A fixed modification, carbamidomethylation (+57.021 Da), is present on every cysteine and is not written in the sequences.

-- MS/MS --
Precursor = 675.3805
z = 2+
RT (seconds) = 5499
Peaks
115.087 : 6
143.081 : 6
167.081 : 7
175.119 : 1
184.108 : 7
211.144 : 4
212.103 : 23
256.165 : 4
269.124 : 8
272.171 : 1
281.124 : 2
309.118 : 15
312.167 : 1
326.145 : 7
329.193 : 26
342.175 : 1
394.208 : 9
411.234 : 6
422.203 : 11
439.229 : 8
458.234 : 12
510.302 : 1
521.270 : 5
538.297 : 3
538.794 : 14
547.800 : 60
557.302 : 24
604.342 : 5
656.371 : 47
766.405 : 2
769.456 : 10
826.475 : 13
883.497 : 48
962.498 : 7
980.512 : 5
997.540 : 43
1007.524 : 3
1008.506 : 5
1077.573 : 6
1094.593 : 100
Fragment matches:
115.09	a2
143.08	b2
175.12	y1
184.11	internal PN-CO
211.14	internal IP
212.10	internal PN
256.17	b3
269.12	internal PNG
272.17	y2
312.17	y3-NH3
326.15	internal PNGG
329.19	y3
342.18	internal NGGI
439.23	internal PNGGI
458.23	y4
538.30	internal PNGGIV
538.79	y11-H2O++
547.80	y11++
557.30	y5
604.34	y12++
656.37	y6
769.46	y7
826.48	y8
883.50	y9
980.51	y10-NH3
997.54	y10
1077.57	y11-NH3
1094.59	y11
Possible sequences:
- AAIPNGGIVVEGPR: 99%
PTMs: none; Chemical formula: C59H100N18O18; Calculated mass: 1348.7463 Da; Error: +0.1 ppm; Intensity explained: 87%; Bond coverage: 12 of 13; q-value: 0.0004; Order not shown by the fragments: none

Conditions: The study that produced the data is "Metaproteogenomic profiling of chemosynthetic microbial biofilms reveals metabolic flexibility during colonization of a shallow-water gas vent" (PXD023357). The digest was prepared with trypsin.